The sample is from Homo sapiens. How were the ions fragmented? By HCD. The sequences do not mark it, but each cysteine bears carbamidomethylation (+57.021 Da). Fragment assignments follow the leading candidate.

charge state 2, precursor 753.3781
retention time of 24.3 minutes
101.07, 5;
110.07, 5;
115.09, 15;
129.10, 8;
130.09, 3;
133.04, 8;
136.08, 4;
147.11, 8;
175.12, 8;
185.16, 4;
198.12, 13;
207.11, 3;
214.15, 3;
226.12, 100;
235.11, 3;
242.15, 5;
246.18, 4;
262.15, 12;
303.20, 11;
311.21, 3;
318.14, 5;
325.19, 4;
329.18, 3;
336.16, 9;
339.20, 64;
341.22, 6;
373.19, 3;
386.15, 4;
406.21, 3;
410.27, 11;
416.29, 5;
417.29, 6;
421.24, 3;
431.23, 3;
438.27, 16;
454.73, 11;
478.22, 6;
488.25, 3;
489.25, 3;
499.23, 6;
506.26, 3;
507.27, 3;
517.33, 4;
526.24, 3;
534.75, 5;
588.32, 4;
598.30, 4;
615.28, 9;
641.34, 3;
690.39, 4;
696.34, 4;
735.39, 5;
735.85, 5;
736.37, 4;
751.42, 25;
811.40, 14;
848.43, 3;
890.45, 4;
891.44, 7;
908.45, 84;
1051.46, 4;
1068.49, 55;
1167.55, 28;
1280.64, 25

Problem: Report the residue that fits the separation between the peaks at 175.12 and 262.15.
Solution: A gap of 87.03 fits serine (S), residue mass 87.03.

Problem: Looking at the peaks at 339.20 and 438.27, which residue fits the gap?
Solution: Gap: 99.07 | Match: valine (V) | Residue mass: 99.07

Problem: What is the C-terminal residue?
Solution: Arginine, written R.

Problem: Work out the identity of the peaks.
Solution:
mz,ion
175.12,y1+ +R
262.15,y2+ +S
615.28,y5+ +HSE
811.40,y7+ +PV
406.21,y7++
908.45,y8+ +P
454.73,y8++
1068.49,y9+ +C
534.75,y9++
1167.55,y10+ +V
1280.64,y11+ +L
226.12,b2+ +PQ
339.20,b3+ +L
438.27,b4+ +V
598.30,b5+ +C
696.34,y6-H2O+
890.45,y8-H2O+
1051.46,y9-NH3+
421.24,b4-NH3+
506.26,b9-NH3++
198.12,a2+
311.21,a3+
410.27,a4+
214.15,int QL-CO
242.15,int QL
341.22,int QLV
373.19,int LVC
101.07,imm(Q)
110.07,imm(H)
133.04,imm(C(cam))

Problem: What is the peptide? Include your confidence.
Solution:
#1 PQLVCPPVHSESR: confident

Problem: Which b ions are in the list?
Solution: b2, b3, b4 and b5.

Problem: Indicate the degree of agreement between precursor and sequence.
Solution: The theoretical value, m/z 753.3801, yields a relative error of -2.7 ppm.

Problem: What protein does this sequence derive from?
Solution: Caprin-1 (CAPRIN1, Q14444), residues 404 to 416.